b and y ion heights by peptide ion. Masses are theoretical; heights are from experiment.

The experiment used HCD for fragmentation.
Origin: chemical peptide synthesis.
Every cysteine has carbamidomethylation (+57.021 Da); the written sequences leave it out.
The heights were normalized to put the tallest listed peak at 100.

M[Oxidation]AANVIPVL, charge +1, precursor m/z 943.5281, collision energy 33
[
219.080 ... 23 b2
290.117 ... 16 b3
328.223 ... 15 y3
404.160 ... 36 b4
441.307 ... 7 y4
503.228 ... 100 b5
616.312 ... 9 b6
]

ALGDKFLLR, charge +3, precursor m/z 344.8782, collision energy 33
[
175.119 ... 34 y1
185.128 ... 7 b2
288.203 ... 18 y2
338.729 ... 10 y5(2+)
396.242 ... 4 y6(2+)
401.287 ... 43 y3
424.753 ... 7 y7(2+)
548.355 ... 100 y4
676.450 ... 20 y5
791.477 ... 4 y6
848.499 ... 10 y7
]

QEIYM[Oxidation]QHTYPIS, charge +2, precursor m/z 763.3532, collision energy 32
[
106.050 ... 4 y1
110.071 ... 5 immonium H
219.134 ... 11 y2
258.108 ... 67 b2
316.187 ... 100 y3
371.193 ... 25 b3
473.708 ... 3 b7(2+)
479.250 ... 17 y4
524.232 ... 6 b8(2+)
534.256 ... 3 b4
605.763 ... 6 b9(2+)
681.291 ... 4 b5
717.357 ... 10 y6
845.415 ... 5 y7
946.409 ... 6 b7
992.451 ... 9 y8
1047.456 ... 7 b8
1155.514 ... 10 y9
1210.520 ... 8 b9
1268.598 ... 6 y10
]

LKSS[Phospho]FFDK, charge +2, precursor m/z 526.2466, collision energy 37
[
147.113 ... 100 y1
242.186 ... 35 b2
262.140 ... 92 y2
329.218 ... 7 b3
409.208 ... 58 y3
469.705 ... 26 y7(2+)
556.277 ... 28 y4
810.307 ... 5 y6
938.402 ... 5 y7
]

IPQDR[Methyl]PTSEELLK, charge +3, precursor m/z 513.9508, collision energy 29
[
147.113 ... 12 y1
211.144 ... 3 b2
260.197 ... 5 y2
543.811 ... 3 y9(2+)
584.286 ... 14 b10(2+)
601.325 ... 14 y10(2+)
640.828 ... 3 b11(2+)
665.354 ... 36 y11(2+)
713.880 ... 100 y12(2+)
1167.564 ... 7 b10
1280.648 ... 5 b11
]

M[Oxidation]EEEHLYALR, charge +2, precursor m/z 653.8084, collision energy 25
[
175.119 ... 45 y1
277.085 ... 51 b2
288.203 ... 20 y2
359.240 ... 54 y3
386.727 ... 16 y6(2+)
406.128 ... 43 b3
451.248 ... 10 y7(2+)
510.211 ... 3 b8(2+)
515.769 ... 45 y8(2+)
522.303 ... 100 y4
535.170 ... 27 b4
566.753 ... 2 b9(2+)
580.291 ... 10 y9(2+)
635.388 ... 82 y5
672.229 ... 43 b5
772.446 ... 83 y6
785.313 ... 42 b6
901.489 ... 56 y7
948.377 ... 24 b7
1019.414 ... 15 b8
1030.532 ... 54 y8
1132.498 ... 18 b9
1159.574 ... 10 y9
]